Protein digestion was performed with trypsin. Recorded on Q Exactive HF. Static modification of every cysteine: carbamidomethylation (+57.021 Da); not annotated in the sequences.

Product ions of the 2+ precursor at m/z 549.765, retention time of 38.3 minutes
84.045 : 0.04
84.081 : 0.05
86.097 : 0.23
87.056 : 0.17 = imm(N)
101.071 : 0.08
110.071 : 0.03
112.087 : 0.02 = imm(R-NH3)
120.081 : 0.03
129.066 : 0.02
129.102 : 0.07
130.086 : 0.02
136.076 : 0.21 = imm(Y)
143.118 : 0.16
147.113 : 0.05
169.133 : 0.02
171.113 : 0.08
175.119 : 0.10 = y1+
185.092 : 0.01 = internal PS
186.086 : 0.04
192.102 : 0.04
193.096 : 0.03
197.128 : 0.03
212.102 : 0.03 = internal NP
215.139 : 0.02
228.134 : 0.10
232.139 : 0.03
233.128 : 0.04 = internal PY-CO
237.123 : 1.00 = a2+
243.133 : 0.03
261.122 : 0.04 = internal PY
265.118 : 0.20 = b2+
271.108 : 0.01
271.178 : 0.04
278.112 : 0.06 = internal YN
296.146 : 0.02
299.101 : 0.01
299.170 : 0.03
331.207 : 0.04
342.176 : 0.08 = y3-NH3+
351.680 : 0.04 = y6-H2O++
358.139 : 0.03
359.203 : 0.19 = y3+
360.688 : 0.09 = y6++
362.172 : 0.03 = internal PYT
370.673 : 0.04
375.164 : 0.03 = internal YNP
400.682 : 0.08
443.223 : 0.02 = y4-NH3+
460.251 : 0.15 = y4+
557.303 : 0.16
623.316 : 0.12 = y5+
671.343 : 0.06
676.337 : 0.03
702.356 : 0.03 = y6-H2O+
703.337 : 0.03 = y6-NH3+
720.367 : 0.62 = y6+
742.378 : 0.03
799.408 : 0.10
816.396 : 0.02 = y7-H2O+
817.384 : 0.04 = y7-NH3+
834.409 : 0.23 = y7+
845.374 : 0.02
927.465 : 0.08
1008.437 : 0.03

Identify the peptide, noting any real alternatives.
TYNPYTPSR
Est. probability: 0.99

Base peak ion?
Identity of m/z 237.123: a2+ - the first 2 residues (TY), charge 1+, minus CO.

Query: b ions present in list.
b2.